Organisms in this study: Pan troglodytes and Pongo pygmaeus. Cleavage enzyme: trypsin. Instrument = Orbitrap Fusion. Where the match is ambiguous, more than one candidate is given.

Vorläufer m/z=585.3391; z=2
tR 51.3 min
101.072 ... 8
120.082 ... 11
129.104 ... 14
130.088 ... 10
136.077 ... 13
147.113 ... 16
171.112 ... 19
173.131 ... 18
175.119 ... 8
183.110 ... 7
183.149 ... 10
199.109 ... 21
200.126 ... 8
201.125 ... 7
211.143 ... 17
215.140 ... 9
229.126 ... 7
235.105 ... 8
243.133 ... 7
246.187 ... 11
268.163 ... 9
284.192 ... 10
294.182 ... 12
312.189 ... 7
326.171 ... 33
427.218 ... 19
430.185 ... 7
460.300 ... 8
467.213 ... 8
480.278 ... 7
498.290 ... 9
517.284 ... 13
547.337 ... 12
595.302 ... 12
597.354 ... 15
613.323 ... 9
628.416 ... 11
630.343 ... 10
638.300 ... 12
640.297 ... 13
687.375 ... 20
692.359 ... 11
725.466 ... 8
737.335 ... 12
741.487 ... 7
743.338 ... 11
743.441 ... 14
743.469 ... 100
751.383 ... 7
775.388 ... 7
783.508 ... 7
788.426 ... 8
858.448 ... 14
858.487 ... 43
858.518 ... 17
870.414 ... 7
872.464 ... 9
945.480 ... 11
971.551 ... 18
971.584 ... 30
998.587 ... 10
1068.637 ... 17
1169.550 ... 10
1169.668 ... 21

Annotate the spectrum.
147.11 (y1 +K), 547.34 (y5), 743.47 (y7 +PV), 858.49 (y8 +D), 971.58 (y9 +L), 1068.64 (y10 +P), 199.11 (b2 +TP), 312.19 (b3 +L), 427.22 (b4 +D), 129.10 (y1-18), 130.09 (y1-17), 725.47 (y7-18), 294.18 (b3-18), 692.36 (b7-18), 171.11 (a2), 284.19 (a3), 326.17 (internal-PLD), 498.29 (internal-PVSTI)

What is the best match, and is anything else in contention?
* TPLDPVSTIVK (almost certain, 99%)

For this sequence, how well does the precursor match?
The computed m/z is 585.3424; the error is therefore -5.7 ppm.